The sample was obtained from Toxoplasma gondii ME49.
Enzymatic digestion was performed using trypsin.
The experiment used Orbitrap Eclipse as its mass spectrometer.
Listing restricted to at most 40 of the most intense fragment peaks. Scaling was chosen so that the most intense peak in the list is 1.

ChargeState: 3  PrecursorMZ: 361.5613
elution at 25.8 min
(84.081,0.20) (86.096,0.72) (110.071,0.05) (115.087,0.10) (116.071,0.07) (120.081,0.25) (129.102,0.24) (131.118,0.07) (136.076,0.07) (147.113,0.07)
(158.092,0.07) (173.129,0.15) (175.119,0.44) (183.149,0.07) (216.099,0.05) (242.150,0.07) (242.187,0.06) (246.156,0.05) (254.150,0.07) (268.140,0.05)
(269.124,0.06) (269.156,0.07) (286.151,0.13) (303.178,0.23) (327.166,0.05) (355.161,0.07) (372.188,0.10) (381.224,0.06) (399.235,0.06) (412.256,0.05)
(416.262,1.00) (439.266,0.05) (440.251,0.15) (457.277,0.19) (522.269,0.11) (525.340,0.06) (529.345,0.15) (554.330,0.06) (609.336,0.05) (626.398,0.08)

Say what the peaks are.
84.081 imm(K-17), 86.096 imm(L/I), 158.092 y1-17, 175.119 y1, 216.099 int(TN), 242.150 int(LQ), 242.187 b2, 269.156 b5-17^2, 286.151 y2-17, 303.178 y2, 399.235 y3-17, 416.262 y3, 439.266 b4-18, 440.251 b4-17, 457.277 b4, 529.345 y4, 554.330 b5, 626.398 y5

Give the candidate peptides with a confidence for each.
LKTNPLLQR
Reliability: 98%

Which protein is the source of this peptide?
40S ribosomal protein S24 (RPS24, A0A125YKH0), residues 146 to 154.

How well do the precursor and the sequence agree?
A theoretical m/z of 361.5609 puts the error at +1.2 ppm.

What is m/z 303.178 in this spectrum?
The peak at m/z 303.178 is assigned to y2, which represents the last 2 residues (QR), charge 1+.

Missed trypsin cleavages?
1, on the C-terminal side of K2.